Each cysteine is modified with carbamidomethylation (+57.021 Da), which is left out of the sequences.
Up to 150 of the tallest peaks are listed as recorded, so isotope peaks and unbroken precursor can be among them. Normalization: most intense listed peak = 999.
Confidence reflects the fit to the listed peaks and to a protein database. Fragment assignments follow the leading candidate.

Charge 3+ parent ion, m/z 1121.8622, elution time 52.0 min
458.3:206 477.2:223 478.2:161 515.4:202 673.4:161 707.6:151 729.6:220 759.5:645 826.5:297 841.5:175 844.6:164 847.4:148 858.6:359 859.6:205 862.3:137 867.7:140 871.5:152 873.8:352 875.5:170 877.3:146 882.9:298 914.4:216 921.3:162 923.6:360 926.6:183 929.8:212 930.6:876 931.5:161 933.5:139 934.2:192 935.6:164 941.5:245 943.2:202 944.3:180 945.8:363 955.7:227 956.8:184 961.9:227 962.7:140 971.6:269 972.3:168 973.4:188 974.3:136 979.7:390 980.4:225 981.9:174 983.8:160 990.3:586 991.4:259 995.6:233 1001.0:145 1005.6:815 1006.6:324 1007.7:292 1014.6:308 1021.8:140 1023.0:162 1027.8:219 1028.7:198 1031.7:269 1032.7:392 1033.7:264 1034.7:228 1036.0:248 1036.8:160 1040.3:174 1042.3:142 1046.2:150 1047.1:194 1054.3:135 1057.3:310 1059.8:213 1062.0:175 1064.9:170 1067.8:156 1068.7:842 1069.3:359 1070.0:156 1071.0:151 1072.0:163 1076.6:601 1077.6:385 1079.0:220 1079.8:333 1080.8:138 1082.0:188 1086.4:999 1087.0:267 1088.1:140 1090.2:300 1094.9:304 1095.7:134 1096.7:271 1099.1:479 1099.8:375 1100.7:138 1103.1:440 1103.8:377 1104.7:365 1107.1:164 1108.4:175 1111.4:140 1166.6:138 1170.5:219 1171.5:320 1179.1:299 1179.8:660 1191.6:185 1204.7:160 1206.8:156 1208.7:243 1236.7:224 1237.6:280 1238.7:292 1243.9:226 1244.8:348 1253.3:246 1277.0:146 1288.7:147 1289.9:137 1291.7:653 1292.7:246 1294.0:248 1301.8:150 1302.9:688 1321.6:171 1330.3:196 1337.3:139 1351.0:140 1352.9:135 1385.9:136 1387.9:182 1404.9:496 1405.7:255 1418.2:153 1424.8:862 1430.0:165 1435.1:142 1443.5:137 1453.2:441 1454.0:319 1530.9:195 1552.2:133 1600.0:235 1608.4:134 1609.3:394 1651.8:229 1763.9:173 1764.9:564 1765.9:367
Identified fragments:
515.4,y5+
759.5,y7+ +DE
858.6,y8+ +V
1005.6,y9+ +F
1076.6,y10+ +A
1204.7,y11+ +Q
1291.7,y12+ +S
1404.9,y13+ +I
945.8,y25+++
1069.3,y29+++
873.8,b16++
930.6,b17++ +L
1179.8,b22++
1253.3,b23++ +F
1302.9,b24++ +V
1424.8,b26++ +DE
841.5,y8-NH3+
458.3,b5+ or y4+
1453.2,b27++ or y26++
1600.0,b30-H2O++ or y15-NH3+
859.6,y8+ iso1
1006.6,y9+ iso1
1077.6,y10+ iso1
1292.7,y12+ iso1
1405.7,y13+ iso1
Best match: SAIAN(+0.98)AEHNYEMDANNLVISQAFVDEGPTLK as its M+1 isotope
Confidence: 0.50
Next best: SAIANAEHNYEMDANNLVISQ(+0.98)AFVDEGPTLK as its M+1 isotope (confidence 0.10); SAIANAEHN(+0.98)YEMDANNLVISQ(+0.98)AFVDEGPTLK (confidence 0.05); SAIAN(+0.98)AEHNYEMDANNLVISQ(+0.98)AFVDEGPTLK (confidence 0.05)
Observed mass: 3362.565 Da (M+1 peak)

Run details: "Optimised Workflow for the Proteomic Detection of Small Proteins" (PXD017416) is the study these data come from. Species sampled: Bacillus subtilis subsp. subtilis str. 168. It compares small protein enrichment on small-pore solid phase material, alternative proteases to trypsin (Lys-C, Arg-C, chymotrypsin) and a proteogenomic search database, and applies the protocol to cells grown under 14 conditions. Conditions of this sample: strain: 168 trp+; material: cells (intracellular proteins); extract: Lys-C digest; method: LTQ Orbitrap Elite, CID. Proteins were subjected to digestion with trypsin. How were the ions fragmented? By CID. MS2 resolution: low (0.5 m/z tolerance).